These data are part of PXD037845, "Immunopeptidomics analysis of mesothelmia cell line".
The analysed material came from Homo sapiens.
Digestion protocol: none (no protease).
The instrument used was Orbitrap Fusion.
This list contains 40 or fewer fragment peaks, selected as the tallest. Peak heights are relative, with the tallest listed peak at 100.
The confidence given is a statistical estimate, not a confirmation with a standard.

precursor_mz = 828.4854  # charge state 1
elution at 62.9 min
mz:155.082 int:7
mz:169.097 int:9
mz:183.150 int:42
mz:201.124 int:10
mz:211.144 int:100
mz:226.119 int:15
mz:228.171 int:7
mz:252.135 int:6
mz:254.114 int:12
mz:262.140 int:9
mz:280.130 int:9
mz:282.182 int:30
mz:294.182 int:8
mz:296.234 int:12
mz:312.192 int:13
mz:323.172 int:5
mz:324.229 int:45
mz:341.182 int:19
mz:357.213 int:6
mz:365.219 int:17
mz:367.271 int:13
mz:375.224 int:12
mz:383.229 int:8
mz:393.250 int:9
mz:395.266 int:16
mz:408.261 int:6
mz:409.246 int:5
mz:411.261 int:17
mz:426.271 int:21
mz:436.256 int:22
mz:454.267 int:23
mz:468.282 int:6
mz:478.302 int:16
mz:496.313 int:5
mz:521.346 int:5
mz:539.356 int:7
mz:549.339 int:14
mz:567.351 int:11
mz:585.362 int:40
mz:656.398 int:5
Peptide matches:
* ATAPLISGV [medium]
* DKPLIKD [very low]
Neutral mass: 827.478 Da
Marked peaks for the first candidate: 262.140 -> y3, 375.224 -> y4, 585.362 -> y6, 656.398 -> y7, 341.182 -> b4, 454.267 -> b5, 567.351 -> b6, 357.213 -> y4-H2O, 323.172 -> b4-H2O, 436.256 -> b5-H2O, 549.339 -> b6-H2O, 426.271 -> a5, 539.356 -> a6, 282.182 -> internal-APL, 324.229 -> internal-PLI, 383.229 -> internal-TAPL, 395.266 -> internal-APLI, 411.261 -> internal-PLIS, 468.282 -> internal-PLISG